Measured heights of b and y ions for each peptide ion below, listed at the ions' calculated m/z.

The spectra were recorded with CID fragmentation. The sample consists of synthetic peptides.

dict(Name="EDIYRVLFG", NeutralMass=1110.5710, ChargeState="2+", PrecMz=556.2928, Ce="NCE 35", peak_list=[(223.108, 84, "y2"), (245.077, 6, "b2"), (336.192, 7, "y3"), (358.161, 7, "b3"), (377.716, 3, "y6^2"), (388.701, 3, "b6^2"), (434.258, 15, "y7^2"), (435.260, 13, "y4"), (445.243, 6, "b7^2"), (491.771, 9, "y8^2"), (518.777, 100, "b8^2"), (521.224, 12, "b4"), (591.361, 18, "y5"), (677.325, 10, "b5"), (754.425, 30, "y6"), (776.394, 13, "b6"), (867.509, 10, "y7"), (889.478, 96, "b7")])

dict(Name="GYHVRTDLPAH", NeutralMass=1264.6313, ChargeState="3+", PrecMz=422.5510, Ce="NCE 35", peak_list=[(156.077, 30, "y1"), (221.092, 7, "b2"), (227.114, 5, "y2"), (229.113, 5, "b4^2"), (307.164, 9, "b5^2"), (324.167, 12, "y3"), (358.151, 26, "b3"), (405.217, 42, "y7^2"), (415.201, 14, "b7^2"), (437.251, 16, "y4"), (454.751, 100, "y8^2"), (457.219, 14, "b4"), (471.743, 28, "b8^2"), (520.270, 40, "b9^2"), (523.281, 86, "y9^2"), (552.278, 2, "y5"), (555.788, 79, "b10^2"), (604.812, 9, "y10^2"), (653.325, 5, "y6"), (942.479, 7, "b8")])

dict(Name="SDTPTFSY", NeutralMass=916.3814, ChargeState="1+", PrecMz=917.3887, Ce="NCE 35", peak_list=[(416.182, 4, "y3"), (502.214, 7, "b5"), (614.282, 100, "y5"), (649.283, 55, "b6"), (715.330, 19, "y6"), (736.315, 52, "b7")])